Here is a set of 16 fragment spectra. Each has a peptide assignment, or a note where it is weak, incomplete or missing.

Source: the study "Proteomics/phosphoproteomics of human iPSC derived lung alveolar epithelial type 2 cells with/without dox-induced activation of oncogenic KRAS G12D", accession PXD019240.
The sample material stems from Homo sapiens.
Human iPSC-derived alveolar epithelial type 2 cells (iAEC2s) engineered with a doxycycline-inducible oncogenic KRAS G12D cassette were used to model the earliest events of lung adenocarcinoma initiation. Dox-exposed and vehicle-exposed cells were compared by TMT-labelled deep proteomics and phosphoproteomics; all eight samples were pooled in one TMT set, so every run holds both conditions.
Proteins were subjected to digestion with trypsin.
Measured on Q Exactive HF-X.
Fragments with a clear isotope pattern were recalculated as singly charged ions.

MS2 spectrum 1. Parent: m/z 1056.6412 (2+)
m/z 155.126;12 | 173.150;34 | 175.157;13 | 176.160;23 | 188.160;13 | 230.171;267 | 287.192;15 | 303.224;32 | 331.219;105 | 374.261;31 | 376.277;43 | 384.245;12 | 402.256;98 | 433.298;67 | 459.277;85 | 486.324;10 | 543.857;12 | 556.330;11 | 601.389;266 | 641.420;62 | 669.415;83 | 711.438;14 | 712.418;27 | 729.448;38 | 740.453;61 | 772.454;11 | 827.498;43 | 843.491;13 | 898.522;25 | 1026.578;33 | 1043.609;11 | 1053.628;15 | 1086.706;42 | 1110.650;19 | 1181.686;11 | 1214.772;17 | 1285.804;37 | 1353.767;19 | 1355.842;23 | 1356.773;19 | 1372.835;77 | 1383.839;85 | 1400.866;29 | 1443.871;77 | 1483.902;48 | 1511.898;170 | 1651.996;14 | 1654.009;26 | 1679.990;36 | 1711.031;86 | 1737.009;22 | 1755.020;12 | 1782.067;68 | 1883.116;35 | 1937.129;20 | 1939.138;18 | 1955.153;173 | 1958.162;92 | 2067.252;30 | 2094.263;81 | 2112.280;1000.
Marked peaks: cleaved tag 230.171 | a1 303.224 | b1 331.219 | a2 374.261 | y1 376.277 | b2-H2O 384.245 | b2 402.256 | y2 433.298 | b3 459.277 | y3-H2O 486.324 | b4 556.330 | y4 601.389 | a5 641.420 | b5 669.415 | int(QK(+229.16)QP) 711.438 | y5-NH3 712.418 | y5 729.448 | b6 740.453 | b8 898.522 | b9 1026.578 | y6 1086.706 | y7 1214.772 | y8 1285.804 | a10 1355.842 | y9 1372.835 | b10 1383.839 | y10 1443.871 | a11 1483.902 | b11 1511.898 | a13 1651.996 | y12 1654.009 | b13 1679.990 | y13 1711.031 | b14 1737.009 | y14 1782.067 | precursor 2112.280
Leading candidate: (+229.16)-TAGPIASAQK(+229.16)QPAGK(+229.16)
Match confidence: secure, 99%
Modifications: a TMT 6/10/11-plex tag on the N-terminus, a TMT 6/10/11-plex tag on K10 and a TMT 6/10/11-plex tag on K15; Measured neutral mass: 2111.268 Da; Residues the ladder does not order: P12-A13

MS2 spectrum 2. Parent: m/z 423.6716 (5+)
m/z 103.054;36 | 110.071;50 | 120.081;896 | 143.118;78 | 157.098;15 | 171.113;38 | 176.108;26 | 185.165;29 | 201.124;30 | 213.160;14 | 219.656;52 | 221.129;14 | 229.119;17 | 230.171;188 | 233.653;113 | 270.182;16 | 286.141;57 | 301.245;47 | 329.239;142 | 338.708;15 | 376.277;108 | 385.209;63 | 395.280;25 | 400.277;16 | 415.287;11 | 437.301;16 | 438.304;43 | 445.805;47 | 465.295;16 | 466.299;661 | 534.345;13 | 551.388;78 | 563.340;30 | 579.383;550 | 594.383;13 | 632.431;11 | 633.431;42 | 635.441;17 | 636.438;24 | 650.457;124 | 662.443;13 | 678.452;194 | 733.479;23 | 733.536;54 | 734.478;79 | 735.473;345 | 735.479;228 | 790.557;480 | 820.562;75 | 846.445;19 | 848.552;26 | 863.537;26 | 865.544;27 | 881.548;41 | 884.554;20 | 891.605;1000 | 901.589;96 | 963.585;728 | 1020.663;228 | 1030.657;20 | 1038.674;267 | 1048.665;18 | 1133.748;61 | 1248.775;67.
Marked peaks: imm H 110.071 | imm F 120.081 | int(GI-CO) 143.118 | int(VG) 157.098 | int(GI) 171.113 | int(LV-CO) 185.165 | int(ID-CO) 201.124 | int(LV) 213.160 | int(ID) 229.119 | cleaved tag 230.171 | b2²⁺ 233.653 | int(LVG) 270.182 | int(GID) 286.141 | a1 301.245 | b1 329.239 | y1 376.277 | int(VGID) 385.209 | int(GK(+229.16)) 415.287 | y4-H2O²⁺ 437.301 | a2 438.304 | b2 466.299 | a3 551.388 | b3 579.383 | a4 650.457 | b4 678.452 | y2 733.536 | b5 735.473 | y3 790.557 | a6 820.562 | b6 848.552 | y12-H2O²⁺ 884.554 | y4 891.605 | b7 963.585 | y5-H2O 1020.663 | y5 1038.674 | y6-H2O 1133.748 | y7-H2O 1248.775
Leading candidate: (+229.16)-VHLVGIDIFTGK(+229.16)K(+229.16)
Match confidence: secure, 99%
Modifications: a TMT 6/10/11-plex tag on the N-terminus, a TMT 6/10/11-plex tag on K12 and a TMT 6/10/11-plex tag on K13; Measured neutral mass: 2113.322 Da; Residues the ladder does not order: none

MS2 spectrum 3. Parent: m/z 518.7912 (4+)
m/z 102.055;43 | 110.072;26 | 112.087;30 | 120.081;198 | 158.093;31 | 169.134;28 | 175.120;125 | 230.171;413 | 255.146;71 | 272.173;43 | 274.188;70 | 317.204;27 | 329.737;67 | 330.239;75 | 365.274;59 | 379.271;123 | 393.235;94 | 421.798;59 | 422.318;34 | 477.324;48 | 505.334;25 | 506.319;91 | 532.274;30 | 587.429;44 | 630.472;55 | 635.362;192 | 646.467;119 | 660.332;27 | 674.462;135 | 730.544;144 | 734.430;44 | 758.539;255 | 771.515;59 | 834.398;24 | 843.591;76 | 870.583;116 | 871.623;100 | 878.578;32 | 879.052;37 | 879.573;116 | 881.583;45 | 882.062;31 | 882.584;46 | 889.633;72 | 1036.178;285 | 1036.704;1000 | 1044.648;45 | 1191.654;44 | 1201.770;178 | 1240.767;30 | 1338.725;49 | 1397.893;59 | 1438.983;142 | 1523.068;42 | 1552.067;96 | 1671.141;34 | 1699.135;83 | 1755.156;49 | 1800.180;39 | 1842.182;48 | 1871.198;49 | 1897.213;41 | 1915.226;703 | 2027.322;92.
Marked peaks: imm E 102.055 | imm R-NH3 112.087 | imm F 120.081 | y1-NH3 158.093 | y1 175.120 | cleaved tag 230.171 | y2 274.188 | b1 393.235 | b2 506.319 | y4 532.274 | b3 635.362 | y5 660.332 | b4 734.430 | y7 834.398 | y8 1191.654 | y9 1338.725
Leading candidate: (+229.16)-YIEVFK(+229.16)SSQEEVR
Match confidence: secure, 99%
Modifications: a TMT 6/10/11-plex tag on the N-terminus and a TMT 6/10/11-plex tag on K6; Measured neutral mass: 2071.136 Da; Residues the ladder does not order: none

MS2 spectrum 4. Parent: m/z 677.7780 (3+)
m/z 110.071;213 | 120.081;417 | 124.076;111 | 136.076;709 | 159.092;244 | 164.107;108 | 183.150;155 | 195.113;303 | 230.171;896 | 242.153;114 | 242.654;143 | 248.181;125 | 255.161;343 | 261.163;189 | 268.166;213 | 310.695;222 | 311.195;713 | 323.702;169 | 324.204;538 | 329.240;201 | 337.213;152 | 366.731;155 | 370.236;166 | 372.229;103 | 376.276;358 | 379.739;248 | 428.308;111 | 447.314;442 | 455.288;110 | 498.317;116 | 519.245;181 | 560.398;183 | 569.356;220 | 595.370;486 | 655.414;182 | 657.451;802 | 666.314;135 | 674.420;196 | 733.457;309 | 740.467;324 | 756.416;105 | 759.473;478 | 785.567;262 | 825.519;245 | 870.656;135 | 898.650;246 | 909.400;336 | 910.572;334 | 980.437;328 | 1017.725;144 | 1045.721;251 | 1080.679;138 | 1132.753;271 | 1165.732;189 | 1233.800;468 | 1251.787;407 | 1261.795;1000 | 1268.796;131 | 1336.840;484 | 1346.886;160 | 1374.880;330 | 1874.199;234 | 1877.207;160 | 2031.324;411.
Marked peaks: imm F 120.081 | cleaved tag 230.171 | b1 329.240 | y1 376.276 | b2 428.308 | y2 447.314 | y3 560.398 | y4 657.451 | b3 785.567 | a4 870.656 | b4 898.650 | a5 1017.725 | b5 1045.721 | b6 1132.753 | a7 1233.800 | b7 1261.795 | a8 1346.886 | b8 1374.880 | precursor 2031.324
Leading candidate: (+229.16)-VVK(+229.16)LFSELPLAK(+229.16)
Match confidence: secure, 99%
Modifications: a TMT 6/10/11-plex tag on the N-terminus, a TMT 6/10/11-plex tag on K3 and a TMT 6/10/11-plex tag on K12; Measured neutral mass: 2030.312 Da; Residues the ladder does not order: none

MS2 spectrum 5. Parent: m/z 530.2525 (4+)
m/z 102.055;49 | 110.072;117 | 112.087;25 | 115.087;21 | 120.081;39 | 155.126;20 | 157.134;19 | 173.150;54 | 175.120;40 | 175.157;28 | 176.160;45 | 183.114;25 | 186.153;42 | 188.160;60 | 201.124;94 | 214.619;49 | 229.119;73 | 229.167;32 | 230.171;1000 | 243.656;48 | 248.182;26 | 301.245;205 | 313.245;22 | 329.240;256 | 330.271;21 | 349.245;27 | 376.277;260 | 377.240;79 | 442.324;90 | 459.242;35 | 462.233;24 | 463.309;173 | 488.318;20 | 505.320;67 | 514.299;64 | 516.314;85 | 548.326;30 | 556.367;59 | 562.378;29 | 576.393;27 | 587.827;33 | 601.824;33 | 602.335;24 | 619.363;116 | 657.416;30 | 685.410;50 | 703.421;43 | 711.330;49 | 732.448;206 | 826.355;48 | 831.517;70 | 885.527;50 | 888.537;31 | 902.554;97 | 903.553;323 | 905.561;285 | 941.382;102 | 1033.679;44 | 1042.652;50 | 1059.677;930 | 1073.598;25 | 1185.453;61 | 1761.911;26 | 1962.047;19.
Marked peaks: imm E 102.055 | imm H 110.072 | cleaved tag 230.171 | y1 376.277 | b2 459.242 | y2 463.309 | y3 576.393 | b4 711.330 | b5 826.355 | b6 941.382 | b8 1185.453
Leading candidate: (+229.16)-NDHDDDEDEEVISK(+229.16)
Match confidence: probable, 90%
Modifications: a TMT 6/10/11-plex tag on the N-terminus and a TMT 6/10/11-plex tag on K14; Measured neutral mass: 2116.981 Da; Residues the ladder does not order: N1-D2, H3-D4, E7-D8, E9-V11

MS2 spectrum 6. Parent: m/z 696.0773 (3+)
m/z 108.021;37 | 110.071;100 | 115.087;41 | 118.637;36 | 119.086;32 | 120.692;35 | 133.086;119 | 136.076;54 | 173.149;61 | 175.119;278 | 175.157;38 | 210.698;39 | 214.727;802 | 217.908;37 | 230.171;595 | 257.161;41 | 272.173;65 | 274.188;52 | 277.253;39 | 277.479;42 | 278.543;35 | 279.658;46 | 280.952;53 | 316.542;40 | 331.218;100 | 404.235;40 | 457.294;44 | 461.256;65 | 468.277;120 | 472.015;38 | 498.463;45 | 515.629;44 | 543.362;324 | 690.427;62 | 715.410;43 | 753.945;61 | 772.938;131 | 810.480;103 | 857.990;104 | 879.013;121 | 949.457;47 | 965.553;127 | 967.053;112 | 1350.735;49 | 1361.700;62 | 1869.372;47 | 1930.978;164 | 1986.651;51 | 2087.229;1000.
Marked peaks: imm H 110.071 | imm Y 136.076 | y1 175.119 | cleaved tag 230.171 | y2-NH3 257.161 | y2 274.188 | b1 331.218 | b2 468.277 | y5 543.362 | y7 715.410
Leading candidate: (+229.16)-THINYGVK(+229.16)GDVAVVR
Match confidence: probable, 90%
Modifications: a TMT 6/10/11-plex tag on the N-terminus and a TMT 6/10/11-plex tag on K8; Measured neutral mass: 2085.210 Da; Residues the ladder does not order: I3-K8, G9-D10, V11-V13

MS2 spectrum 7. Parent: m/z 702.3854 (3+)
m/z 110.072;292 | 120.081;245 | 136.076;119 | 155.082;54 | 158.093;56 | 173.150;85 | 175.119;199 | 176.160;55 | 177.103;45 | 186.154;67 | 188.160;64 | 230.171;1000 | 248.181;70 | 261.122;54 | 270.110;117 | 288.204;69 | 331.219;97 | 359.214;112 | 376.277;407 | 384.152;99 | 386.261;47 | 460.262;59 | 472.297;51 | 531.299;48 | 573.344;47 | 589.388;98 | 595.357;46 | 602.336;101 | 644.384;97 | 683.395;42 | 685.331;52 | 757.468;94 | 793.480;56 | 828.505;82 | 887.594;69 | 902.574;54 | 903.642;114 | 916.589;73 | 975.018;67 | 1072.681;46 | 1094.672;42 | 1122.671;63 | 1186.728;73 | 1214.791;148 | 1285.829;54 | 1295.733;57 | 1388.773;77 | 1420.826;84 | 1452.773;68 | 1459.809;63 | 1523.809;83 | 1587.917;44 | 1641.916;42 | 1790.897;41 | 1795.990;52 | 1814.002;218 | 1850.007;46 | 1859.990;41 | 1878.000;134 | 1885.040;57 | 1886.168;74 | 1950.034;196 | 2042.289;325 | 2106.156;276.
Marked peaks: imm F 120.081 | imm Y 136.076 | y1-NH3 158.093 | y1 175.119 | cleaved tag 230.171 | b1 331.219 | b2 460.262 | b3 531.299 | b4 602.336 | y5 685.331 | b6 1072.681 | b7 1186.728 | b9 1420.826
Leading candidate: (+229.16)-TEAAIK(+229.16)NFSPYYSR
Match confidence: secure, 99%
Modifications: a TMT 6/10/11-plex tag on the N-terminus and a TMT 6/10/11-plex tag on K6; Measured neutral mass: 2104.134 Da; Residues the ladder does not order: I5-K6, F8-S9, P10-S13

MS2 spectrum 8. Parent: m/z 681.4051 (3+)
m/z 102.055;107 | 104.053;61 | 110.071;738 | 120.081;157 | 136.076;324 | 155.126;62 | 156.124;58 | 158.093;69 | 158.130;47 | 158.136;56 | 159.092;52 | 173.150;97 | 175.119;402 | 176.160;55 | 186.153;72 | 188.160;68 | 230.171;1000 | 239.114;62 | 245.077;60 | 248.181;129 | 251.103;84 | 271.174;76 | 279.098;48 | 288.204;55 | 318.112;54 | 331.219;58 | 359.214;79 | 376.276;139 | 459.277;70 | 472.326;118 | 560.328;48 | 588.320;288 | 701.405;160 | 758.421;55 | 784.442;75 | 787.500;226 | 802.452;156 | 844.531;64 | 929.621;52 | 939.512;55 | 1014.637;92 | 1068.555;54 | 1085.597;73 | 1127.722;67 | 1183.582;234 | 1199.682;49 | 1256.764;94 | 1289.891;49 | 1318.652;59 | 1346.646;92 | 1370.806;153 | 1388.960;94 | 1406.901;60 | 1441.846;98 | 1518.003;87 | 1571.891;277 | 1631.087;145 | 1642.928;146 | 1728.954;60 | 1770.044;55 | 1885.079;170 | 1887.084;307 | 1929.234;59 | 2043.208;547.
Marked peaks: imm E 102.055 | y1-NH3 158.093 | y1 175.119 | cleaved tag 230.171 | y2-NH3 271.174 | y2 288.204 | a1 331.219 | b1 359.214 | a2 459.277 | y4 472.326 | b3 844.531 | b5 1014.637 | y10 1085.597 | b6 1127.722 | b7 1256.764 | b8 1370.806 | b9 1441.846
Leading candidate: (+229.16)-EQK(+229.16)LGLENAEALIR
Match confidence: secure, 99%
Modifications: a TMT 6/10/11-plex tag on the N-terminus and a TMT 6/10/11-plex tag on K3; Measured neutral mass: 2041.193 Da; Residues the ladder does not order: Q2-K3, A11-L12

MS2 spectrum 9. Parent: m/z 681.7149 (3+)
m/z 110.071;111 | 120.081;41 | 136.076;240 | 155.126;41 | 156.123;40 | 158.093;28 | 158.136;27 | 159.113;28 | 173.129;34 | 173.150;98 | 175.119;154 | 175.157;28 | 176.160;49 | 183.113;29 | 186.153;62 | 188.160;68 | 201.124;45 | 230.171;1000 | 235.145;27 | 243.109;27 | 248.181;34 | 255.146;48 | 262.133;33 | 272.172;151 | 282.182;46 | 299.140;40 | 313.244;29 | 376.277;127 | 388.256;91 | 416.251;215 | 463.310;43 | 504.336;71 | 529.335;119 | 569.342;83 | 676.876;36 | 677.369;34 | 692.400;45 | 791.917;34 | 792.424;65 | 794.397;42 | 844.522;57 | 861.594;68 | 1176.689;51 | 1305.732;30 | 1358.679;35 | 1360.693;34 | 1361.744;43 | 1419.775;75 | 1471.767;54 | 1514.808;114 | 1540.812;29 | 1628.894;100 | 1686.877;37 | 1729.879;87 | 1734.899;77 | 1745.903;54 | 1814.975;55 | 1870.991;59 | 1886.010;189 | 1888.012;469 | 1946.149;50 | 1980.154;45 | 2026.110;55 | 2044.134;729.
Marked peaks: imm Y 136.076 | cleaved tag 230.171 | y1 376.277 | a1 388.256 | b1 416.251 | y2 504.336 | b2 529.335 | b3 692.400 | y3 861.594 | y8 1514.808
Leading candidate: (+229.16)-WIYSC(+57.02)NEK(+229.16)QK(+229.16)
Match confidence: secure, 99%
Modifications: a TMT 6/10/11-plex tag on the N-terminus, carbamidomethylation on C5, a TMT 6/10/11-plex tag on K8 and a TMT 6/10/11-plex tag on K10; Measured neutral mass: 2042.123 Da; Residues the ladder does not order: S4-E7

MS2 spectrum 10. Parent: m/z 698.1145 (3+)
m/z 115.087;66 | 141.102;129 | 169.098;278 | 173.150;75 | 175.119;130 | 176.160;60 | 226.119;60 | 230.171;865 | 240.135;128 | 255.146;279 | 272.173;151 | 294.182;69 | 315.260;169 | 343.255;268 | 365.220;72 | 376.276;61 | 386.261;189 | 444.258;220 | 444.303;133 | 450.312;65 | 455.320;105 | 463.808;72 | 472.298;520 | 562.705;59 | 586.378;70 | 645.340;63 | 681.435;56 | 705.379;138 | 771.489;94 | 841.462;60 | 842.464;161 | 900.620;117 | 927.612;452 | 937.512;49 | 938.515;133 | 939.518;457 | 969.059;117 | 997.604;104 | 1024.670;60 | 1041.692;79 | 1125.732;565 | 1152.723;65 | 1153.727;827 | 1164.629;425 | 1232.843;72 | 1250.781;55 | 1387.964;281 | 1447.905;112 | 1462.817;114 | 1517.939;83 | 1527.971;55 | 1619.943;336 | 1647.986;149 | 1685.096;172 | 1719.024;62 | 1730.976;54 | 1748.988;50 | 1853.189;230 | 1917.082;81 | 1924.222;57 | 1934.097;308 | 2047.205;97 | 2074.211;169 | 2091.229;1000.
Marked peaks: cleaved tag 230.171 | y1 376.276 | b4 705.379 | y6 1387.964
Leading candidate: (+229.16)-NFVDPVTK(+229.16)K(+229.16)K(+229.16)
Match confidence: uncertain, 60%
Measured neutral mass: 2091.322 Da

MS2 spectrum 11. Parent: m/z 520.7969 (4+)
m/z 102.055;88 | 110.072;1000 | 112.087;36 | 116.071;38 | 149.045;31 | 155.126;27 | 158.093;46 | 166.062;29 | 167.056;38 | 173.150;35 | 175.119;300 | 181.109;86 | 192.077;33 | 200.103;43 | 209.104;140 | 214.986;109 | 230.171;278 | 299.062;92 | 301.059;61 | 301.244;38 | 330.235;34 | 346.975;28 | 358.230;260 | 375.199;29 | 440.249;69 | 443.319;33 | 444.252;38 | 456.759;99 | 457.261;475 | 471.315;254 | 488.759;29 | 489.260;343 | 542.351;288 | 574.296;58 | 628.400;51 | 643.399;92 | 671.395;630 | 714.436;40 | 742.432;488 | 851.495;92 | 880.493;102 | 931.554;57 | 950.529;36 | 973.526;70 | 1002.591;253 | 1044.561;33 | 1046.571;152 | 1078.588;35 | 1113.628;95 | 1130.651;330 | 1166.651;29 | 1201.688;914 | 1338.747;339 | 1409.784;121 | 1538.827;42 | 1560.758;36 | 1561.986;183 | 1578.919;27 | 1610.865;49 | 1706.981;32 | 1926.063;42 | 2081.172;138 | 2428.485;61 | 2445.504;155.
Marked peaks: imm E 102.055 | imm H 110.072 | imm R-NH3 112.087 | y1-NH3 158.093 | y1 175.119 | int(AH-CO) 181.109 | int(AQ) 200.103 | int(AH) 209.104 | cleaved tag 230.171 | a1 330.235 | b1 358.230 | y3 375.199 | b6²⁺ 440.249 | a2 443.319 | b2 471.315 | b3 542.351 | y5 574.296 | int(AQAK(+229.16)) 628.400 | a4 643.399 | b4 671.395 | a5 714.436 | b5 742.432 | b13-NH3²⁺ 880.493 | y6 931.554 | b7 950.529 | y7 1002.591 | b8 1078.588 | y8-NH3 1113.628 | y8 1130.651 | y9 1201.688 | y10 1338.747 | y11 1409.784 | y12 1538.827
Leading candidate: (+229.16)-QLAEAHAQAK(+229.16)AQAER
Match confidence: secure, 99%
Modifications: a TMT 6/10/11-plex tag on the N-terminus and a TMT 6/10/11-plex tag on K10; Measured neutral mass: 2079.158 Da; Residues the ladder does not order: A11-Q12, A13-E14

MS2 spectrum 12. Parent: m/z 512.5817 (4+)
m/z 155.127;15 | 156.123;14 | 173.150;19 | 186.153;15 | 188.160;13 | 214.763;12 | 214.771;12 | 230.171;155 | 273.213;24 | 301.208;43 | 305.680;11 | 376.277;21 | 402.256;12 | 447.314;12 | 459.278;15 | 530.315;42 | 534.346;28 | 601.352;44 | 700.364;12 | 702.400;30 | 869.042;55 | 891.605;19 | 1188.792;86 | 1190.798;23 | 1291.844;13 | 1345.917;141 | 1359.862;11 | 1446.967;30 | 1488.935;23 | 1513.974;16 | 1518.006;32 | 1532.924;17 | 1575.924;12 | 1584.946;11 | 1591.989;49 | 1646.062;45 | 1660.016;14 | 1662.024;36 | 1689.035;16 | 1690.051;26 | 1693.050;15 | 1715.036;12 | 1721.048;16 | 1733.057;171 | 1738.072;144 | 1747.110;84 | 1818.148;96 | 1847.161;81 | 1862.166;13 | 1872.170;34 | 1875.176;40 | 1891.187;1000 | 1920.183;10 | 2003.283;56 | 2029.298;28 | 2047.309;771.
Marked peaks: cleaved tag 230.171 | a1 273.213 | b1 301.208 | y1 376.277 | b2 402.256 | y2 447.314 | b3 459.278 | b4 530.315 | y3 534.346 | b5 601.352 | b6 702.400 | y4 891.605 | y6 1345.917 | y7 1446.967 | b9 1513.974 | y8 1518.006 | y10 1646.062 | y11 1747.110 | precursor 2047.309
Leading candidate: (+229.16)-ATGAATPK(+229.16)K(+229.16)SAK(+229.16)
Match confidence: secure, 99%
Modifications: a TMT 6/10/11-plex tag on the N-terminus, a TMT 6/10/11-plex tag on K8, a TMT 6/10/11-plex tag on K9 and a TMT 6/10/11-plex tag on K12; Measured neutral mass: 2046.298 Da; Residues the ladder does not order: P7-K8

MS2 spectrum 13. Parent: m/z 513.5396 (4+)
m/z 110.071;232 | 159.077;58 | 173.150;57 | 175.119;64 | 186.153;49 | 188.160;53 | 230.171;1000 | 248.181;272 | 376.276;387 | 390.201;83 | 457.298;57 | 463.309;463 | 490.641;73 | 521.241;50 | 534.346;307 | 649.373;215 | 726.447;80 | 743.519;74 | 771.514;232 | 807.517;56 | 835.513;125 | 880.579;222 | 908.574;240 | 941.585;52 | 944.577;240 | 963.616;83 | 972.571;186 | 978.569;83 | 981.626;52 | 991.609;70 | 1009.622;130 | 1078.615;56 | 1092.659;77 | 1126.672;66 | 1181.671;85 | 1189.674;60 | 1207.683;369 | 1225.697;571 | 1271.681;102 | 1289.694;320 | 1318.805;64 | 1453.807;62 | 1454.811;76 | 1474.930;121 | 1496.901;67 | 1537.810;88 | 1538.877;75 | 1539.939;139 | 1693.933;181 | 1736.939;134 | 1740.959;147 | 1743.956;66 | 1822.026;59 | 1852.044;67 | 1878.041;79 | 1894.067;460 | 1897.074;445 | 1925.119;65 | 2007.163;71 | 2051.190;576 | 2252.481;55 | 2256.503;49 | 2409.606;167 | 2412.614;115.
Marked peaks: imm H 110.071 | cleaved tag 230.171 | y1 376.276 | y2 463.309 | y3 534.346 | y4 649.373 | b3-CH4SO 771.514 | a3 807.517 | b3 835.513 | b4-CH4SO 908.574 | a4 944.577 | b4 972.571 | b5-CH4SO 1009.622 | b7-CH4SO 1225.697 | b7-H2O 1271.681 | b7 1289.694 | b9-CH4SO 1453.807 | b9-CH4SO isotope 1454.811
Leading candidate: (+229.16)-TM(+15.99)K(+229.16)HTTDLDASK(+229.16)
Match confidence: secure, 99%
Modifications: a TMT 6/10/11-plex tag on the N-terminus, oxidation on M2, a TMT 6/10/11-plex tag on K3 and a TMT 6/10/11-plex tag on K12; Measured neutral mass: 2050.129 Da; Residues the ladder does not order: T1-K3, T5-D7

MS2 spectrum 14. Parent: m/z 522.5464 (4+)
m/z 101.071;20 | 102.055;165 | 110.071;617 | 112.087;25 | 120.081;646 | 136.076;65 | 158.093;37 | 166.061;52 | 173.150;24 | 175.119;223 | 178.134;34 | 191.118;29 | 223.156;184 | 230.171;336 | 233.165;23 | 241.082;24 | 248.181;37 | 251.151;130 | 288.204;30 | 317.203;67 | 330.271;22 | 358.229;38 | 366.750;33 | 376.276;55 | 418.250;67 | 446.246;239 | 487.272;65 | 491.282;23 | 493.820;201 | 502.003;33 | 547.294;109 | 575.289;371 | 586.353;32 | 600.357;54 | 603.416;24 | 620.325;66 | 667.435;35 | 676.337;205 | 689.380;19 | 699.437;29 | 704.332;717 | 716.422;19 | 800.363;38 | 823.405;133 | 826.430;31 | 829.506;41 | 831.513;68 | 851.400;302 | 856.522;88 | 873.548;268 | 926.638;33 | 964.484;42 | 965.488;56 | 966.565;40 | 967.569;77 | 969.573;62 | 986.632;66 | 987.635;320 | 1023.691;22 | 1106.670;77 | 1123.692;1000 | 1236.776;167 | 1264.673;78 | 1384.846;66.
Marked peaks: imm E 102.055 | imm H 110.071 | imm R-NH3 112.087 | imm F 120.081 | y1-NH3 158.093 | y1 175.119 | int(IH-CO) 223.156 | cleaved tag 230.171 | int(IH) 251.151 | y2 288.204 | b1 317.203 | a2 418.250 | b2 446.246 | y6²⁺ 493.820 | a3 547.294 | b3 575.289 | int(NNK(+229.16)) 586.353 | a4 676.337 | int(INNK(+229.16)) 699.437 | b4 704.332 | a5 823.405 | b5 851.400 | y5-NH3 856.522 | y5 873.548 | b6 964.484 | y6 986.632 | y7-NH3 1106.670 | y7 1123.692 | y8 1236.776
Leading candidate: (+229.16)-SEEEFIHINNK(+229.16)LR
Match confidence: secure, 99%
Modifications: a TMT 6/10/11-plex tag on the N-terminus and a TMT 6/10/11-plex tag on K11; Measured neutral mass: 2086.156 Da; Residues the ladder does not order: N9-K11

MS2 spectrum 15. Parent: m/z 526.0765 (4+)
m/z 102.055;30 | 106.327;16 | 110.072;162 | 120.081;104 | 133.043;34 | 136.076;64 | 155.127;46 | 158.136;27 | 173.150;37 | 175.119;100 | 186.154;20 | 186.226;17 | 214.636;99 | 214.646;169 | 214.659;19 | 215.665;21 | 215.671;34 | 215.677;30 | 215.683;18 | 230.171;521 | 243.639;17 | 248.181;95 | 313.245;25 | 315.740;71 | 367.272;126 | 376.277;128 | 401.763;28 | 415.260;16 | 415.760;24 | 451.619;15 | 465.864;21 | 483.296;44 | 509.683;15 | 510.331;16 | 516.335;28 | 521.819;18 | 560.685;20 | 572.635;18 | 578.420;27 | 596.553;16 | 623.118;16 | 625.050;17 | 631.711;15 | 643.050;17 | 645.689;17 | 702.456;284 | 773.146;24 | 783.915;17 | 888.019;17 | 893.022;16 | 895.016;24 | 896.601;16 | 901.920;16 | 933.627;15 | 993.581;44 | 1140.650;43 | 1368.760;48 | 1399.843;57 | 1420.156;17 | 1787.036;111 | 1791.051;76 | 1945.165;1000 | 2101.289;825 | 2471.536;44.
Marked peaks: imm F 120.081 | imm Y 136.076 | cleaved tag 230.171 | y2²⁺ 367.272 | y1 376.277 | b3²⁺ 415.760 | precursor-NH3⁴⁺ 521.819 | b2 702.456 | b4 993.581 | b5 1140.650 | b7 1368.760 | y7 1399.843 | precursor 2101.289
Leading candidate: (+229.16)-K(+229.16)DQYFLDK(+229.16)K(+229.16)
Match confidence: secure, 99%
Modifications: a TMT 6/10/11-plex tag on the N-terminus, a TMT 6/10/11-plex tag on K1, a TMT 6/10/11-plex tag on K8 and a TMT 6/10/11-plex tag on K9; Measured neutral mass: 2100.277 Da; Residues the ladder does not order: K1-D2, L6-D7

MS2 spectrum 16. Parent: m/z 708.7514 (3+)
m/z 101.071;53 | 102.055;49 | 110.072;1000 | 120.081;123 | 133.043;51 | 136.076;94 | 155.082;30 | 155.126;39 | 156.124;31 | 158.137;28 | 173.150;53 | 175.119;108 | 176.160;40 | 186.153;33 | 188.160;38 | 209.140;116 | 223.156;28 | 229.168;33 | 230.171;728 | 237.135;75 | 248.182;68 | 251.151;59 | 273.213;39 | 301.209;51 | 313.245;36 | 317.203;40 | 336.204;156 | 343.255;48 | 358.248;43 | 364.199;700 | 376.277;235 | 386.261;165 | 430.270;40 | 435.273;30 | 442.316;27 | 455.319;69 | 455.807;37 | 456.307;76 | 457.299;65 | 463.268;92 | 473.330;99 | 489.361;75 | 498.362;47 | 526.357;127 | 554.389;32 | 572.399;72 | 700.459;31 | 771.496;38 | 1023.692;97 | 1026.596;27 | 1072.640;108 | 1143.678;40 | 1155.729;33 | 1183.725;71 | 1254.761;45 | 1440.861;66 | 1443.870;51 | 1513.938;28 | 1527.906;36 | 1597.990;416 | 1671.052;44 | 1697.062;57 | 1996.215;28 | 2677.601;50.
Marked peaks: imm Q 101.071 | imm H 110.072 | imm F 120.081 | cleaved tag 230.171 | a3 336.204 | b3 364.199 | y1 376.277 | a4 435.273 | b4 463.268 | y2 489.361 | int(PK(+229.16)A) 526.357 | int(VPK(+229.16)) 554.389 | y3-CH4SO 572.399 | y4-CH4SO 700.459 | y5-CH4SO 771.496 | y8-CH4SO 1072.640 | y9-CH4SO 1143.678 | y11-CH4SO 1597.990 | y12-CH4SO 1697.062
Leading candidate: (+42.01)-ALHVPK(+229.16)APGFAQM(+15.99)LK(+229.16)
Match confidence: probable, 90%
Modifications: acetylation on the N-terminus, a TMT 6/10/11-plex tag on K6, oxidation on M13 and a TMT 6/10/11-plex tag on K15; Measured neutral mass: 2123.232 Da; Residues the ladder does not order: A1-H3, P5-M13